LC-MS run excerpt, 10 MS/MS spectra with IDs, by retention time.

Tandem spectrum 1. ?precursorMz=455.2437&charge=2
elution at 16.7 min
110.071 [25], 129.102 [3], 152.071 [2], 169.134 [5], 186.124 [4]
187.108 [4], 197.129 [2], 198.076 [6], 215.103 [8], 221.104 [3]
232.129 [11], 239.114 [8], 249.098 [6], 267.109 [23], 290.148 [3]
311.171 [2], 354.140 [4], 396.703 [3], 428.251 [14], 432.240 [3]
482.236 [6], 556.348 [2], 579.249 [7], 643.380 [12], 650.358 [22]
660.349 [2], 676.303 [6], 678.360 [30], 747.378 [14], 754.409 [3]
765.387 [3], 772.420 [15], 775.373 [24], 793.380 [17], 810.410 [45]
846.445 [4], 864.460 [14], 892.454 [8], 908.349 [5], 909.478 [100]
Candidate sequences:
  HESKPVNV | 0.99
Modifications: none
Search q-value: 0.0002
Precursor neutral mass: 908.473 Da
Labelled peaks: 909.48 = precursor | 678.36 = b6 | 110.07 = immonium H | 775.37 = b7-NH3 | 267.11 = b2 | 650.36 = a6 | 772.42 = y7 | 428.25 = y4 | 643.38 = y6 | 232.13 = y2 | 215.10 = y2-NH3 | 239.11 = a2 | 482.24 = b4 | 249.10 = b2-H2O | 169.13 = int(PV-CO) | 354.14 = b3 | 290.15 = b5^2 | 396.70 = b7^2 | 754.41 = y7-H2O | 556.35 = y5 | 660.35 = b6-H2O | 311.17 = int(PVN) | 197.13 = int(PV)

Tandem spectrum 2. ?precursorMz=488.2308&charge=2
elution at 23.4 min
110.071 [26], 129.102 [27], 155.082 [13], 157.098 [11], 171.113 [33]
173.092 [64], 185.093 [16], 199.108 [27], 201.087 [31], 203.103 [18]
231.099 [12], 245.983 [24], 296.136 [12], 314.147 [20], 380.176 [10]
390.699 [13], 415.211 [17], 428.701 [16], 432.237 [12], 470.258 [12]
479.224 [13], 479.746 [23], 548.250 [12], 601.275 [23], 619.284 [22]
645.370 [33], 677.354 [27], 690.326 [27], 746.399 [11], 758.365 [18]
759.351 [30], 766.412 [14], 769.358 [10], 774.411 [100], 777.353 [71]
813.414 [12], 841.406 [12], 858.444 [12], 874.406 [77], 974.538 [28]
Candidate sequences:
  TPSAAYAHSA | 0.99
Modifications: none
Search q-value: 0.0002
Precursor neutral mass: 974.447 Da
Labelled peaks: 874.41 = y9 | 777.35 = y8 | 171.11 = a2 | 759.35 = y8-H2O | 199.11 = b2 | 690.33 = y7 | 110.07 = immonium H | 601.28 = y6-H2O | 619.28 = y6 | 314.15 = y3 | 185.09 = int(PS) | 428.70 = y9-H2O^2 | 479.22 = precursor-H2O^2 | 548.25 = y5 | 296.14 = y3-H2O | 157.10 = int(PS-CO) | 380.18 = y8-H2O^2

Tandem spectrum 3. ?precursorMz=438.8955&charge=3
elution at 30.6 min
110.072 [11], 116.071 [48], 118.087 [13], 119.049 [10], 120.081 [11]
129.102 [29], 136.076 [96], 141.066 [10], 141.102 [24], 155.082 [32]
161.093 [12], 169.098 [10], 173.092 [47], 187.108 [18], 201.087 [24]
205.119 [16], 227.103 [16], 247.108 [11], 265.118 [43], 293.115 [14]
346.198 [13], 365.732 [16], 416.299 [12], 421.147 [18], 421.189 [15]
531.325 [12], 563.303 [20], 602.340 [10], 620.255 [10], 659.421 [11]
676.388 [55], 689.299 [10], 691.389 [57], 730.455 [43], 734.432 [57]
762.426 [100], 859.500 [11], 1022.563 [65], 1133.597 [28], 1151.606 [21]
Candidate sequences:
  YEYEAKDRKI | 0.99
Modifications: none
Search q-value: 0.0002
Precursor neutral mass: 1313.665 Da
Labelled peaks: 136.08 = immonium Y | 1022.56 = y8 | 730.46 = y6 | 265.12 = a2 | 1133.60 = y9-H2O | 1151.61 = y9 | 365.73 = y6^2 | 293.12 = b2 | 531.33 = y4 | 416.30 = y3 | 859.50 = y7 | 659.42 = y5

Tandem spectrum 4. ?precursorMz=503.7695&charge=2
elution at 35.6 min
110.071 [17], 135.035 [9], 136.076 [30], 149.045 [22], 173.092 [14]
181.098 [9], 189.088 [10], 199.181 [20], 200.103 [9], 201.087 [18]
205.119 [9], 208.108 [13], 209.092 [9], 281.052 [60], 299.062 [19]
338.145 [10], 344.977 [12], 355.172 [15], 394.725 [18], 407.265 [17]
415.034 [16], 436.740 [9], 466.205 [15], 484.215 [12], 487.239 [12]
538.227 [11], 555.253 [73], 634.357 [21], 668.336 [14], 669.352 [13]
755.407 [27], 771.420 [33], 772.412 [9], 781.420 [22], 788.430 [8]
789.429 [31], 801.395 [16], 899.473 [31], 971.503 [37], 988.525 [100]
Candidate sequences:
  QPLIAEHQA | 0.99
Modifications: none
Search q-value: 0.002
Precursor neutral mass: 1005.524 Da
Labelled peaks: 555.25 = y5 | 771.42 = b7-H2O | 899.47 = b8-H2O | 789.43 = b7 | 781.42 = y7 | 634.36 = b6-H2O | 201.09 = y2-NH3 | 110.07 = immonium H | 355.17 = y3 | 466.21 = y4-H2O | 668.34 = y6 | 208.11 = b2-H2O | 484.22 = y4 | 538.23 = y5-NH3 | 338.15 = y3-NH3 | 209.09 = b2-NH3 | 200.10 = y2-H2O

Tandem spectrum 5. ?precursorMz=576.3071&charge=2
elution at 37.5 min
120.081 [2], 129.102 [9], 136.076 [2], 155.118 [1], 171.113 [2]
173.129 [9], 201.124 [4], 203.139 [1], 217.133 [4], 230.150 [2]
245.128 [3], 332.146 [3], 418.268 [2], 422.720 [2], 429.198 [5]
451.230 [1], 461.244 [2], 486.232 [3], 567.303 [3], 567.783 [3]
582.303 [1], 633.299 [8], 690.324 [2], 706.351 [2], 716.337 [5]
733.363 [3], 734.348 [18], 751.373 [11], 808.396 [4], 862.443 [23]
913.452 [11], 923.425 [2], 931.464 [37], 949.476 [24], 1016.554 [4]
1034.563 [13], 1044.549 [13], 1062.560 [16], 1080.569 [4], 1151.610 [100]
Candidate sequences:
  REAEFTKSIA | 0.99
Modifications: none
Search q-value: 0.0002
Precursor neutral mass: 1150.600 Da
Labelled peaks: 1151.61 = precursor | 931.46 = b8-H2O | 949.48 = b8 | 862.44 = b7 | 734.35 = b6 | 1062.56 = b9 | 1044.55 = b9-H2O | 1034.56 = a9 | 173.13 = int(SI-CO) | 633.30 = b5 | 716.34 = b6-H2O | 201.12 = int(SI) | 486.23 = b4 | 567.30 = precursor-H2O^2 | 422.72 = b7-H2O^2 | 706.35 = a6 | 418.27 = y4 | 120.08 = immonium F | 230.15 = int(TK) | 203.14 = y2

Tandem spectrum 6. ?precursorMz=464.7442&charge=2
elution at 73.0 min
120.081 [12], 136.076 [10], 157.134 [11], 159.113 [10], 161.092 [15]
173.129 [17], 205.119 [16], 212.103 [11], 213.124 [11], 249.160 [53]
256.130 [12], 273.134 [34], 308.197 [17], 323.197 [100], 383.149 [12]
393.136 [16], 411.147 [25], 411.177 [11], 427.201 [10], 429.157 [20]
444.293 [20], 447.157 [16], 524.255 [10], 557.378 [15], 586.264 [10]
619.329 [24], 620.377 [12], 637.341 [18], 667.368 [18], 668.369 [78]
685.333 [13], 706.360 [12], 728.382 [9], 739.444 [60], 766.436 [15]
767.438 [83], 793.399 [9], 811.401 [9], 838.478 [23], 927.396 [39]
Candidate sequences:
  TPMPPISSV | 0.90
Modifications: none
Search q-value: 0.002
Precursor neutral mass: 927.474 Da
Labelled peaks: 619.33 = b6-H2O | 637.34 = b6 | 205.12 = y2 | 706.36 = b7-H2O | 524.26 = b5 | 427.20 = b4 | 793.40 = b8-H2O | 811.40 = b8

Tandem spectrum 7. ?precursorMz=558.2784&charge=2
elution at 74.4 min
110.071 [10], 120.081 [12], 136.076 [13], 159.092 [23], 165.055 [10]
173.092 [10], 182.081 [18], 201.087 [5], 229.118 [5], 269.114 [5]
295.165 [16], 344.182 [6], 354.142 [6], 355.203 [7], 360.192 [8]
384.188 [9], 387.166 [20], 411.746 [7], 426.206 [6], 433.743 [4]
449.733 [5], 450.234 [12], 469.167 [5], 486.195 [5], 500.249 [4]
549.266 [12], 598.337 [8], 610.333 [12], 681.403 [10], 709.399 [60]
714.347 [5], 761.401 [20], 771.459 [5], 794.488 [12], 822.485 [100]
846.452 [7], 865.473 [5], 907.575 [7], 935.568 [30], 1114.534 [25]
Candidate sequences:
  AEWIQQNNI | 0.99
Modifications: none
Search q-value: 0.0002
Precursor neutral mass: 1114.542 Da
Labelled peaks: 159.09 = immonium W | 387.17 = b3 | 549.27 = precursor-H2O^2 | 173.09 = a2 | 360.19 = y3 | 201.09 = b2 | 229.12 = y2-NH3 | 500.25 = b4

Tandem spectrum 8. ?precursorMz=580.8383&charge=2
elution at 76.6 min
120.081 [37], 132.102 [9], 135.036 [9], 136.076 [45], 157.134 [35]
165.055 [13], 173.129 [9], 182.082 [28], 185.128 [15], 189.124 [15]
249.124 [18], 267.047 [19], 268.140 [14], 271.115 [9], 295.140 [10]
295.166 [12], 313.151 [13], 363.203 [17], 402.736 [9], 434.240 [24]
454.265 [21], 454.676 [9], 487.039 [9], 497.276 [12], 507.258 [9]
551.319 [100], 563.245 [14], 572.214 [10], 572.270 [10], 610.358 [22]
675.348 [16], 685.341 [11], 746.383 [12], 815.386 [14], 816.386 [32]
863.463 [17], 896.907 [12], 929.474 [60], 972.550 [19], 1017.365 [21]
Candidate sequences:
  ALLPSQPPPAAV | 0.90
Modifications: none
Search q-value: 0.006
Precursor neutral mass: 1159.662 Da
Labelled peaks: 551.32 = y6 | 157.13 = a2 | 434.24 = int(PPPAA) | 610.36 = b6 | 454.27 = y5 | 972.55 = b10 | 363.20 = int(PPPA) | 863.46 = y9 | 185.13 = b2 | 189.12 = y2 | 313.15 = int(PSQ) | 295.14 = int(PSQ-H2O) | 507.26 = int(PSQPP)

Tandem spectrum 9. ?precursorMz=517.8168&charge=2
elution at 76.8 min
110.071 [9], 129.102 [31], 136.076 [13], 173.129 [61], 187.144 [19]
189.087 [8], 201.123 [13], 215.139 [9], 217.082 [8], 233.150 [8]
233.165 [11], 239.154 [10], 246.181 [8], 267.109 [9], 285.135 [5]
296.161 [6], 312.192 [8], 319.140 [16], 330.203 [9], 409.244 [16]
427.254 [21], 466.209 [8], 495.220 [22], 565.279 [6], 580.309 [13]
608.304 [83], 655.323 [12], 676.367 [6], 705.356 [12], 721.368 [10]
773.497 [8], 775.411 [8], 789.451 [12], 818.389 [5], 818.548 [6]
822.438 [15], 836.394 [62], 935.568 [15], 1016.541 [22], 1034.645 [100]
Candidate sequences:
  SEIKFALKV | 0.90
Modifications: none
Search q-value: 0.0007
Precursor neutral mass: 1033.619 Da
Labelled peaks: 789.45 = b7 | 217.08 = b2 | 189.09 = a2 | 246.18 = y2 | 818.55 = y7 | 676.37 = b6
Apparently also in the isolation window: HEIDLPPTI (2+, m/z 517.78): 233.15 = y2 | 267.11 = b2 | 330.20 = y3 | 427.25 = y4 | 495.22 = b4 | 608.30 = b5 | 705.36 = b6

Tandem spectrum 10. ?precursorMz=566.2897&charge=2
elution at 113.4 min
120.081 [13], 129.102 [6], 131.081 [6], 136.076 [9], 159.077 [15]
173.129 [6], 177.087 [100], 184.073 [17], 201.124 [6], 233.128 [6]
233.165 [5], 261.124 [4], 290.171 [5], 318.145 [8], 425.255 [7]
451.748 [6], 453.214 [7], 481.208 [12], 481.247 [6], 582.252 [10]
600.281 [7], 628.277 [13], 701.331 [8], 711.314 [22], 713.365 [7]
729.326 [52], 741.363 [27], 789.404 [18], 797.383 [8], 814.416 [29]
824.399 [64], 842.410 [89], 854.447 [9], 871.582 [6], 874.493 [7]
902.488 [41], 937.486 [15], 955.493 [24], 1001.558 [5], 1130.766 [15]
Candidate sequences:
  TPYGYFLISA | 0.90
Modifications: none
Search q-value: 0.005
Precursor neutral mass: 1130.565 Da
Labelled peaks: 177.09 = y2 | 842.41 = b7 | 824.40 = b7-H2O | 729.33 = b6 | 814.42 = a7 | 741.36 = int(PYGYFL) | 955.49 = b8 | 711.31 = b6-H2O | 159.08 = y2-H2O | 937.49 = b8-H2O | 120.08 = immonium F | 628.28 = int(PYGYF) | 481.21 = int(PYGY) | 582.25 = b5 | 136.08 = immonium Y | 701.33 = a6 | 318.15 = int(PYG) | 233.13 = int(PY-CO) | 173.13 = int(IS-CO) | 201.12 = int(IS) | 481.25 = int(GYFL) | 290.17 = y3 | 261.12 = int(PY)

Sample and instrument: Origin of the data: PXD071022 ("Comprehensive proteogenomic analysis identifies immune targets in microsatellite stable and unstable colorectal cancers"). Taxonomy: Homo sapiens. Conditions of this sample: material: primary tumor tissue (large intestine); clinical group: mucinous adenocarcinoma; extract: HLA class I peptides (W6/32 immunoprecipitation). Digestion: none; peptides measured without protease treatment. Instrument | Orbitrap Ascend.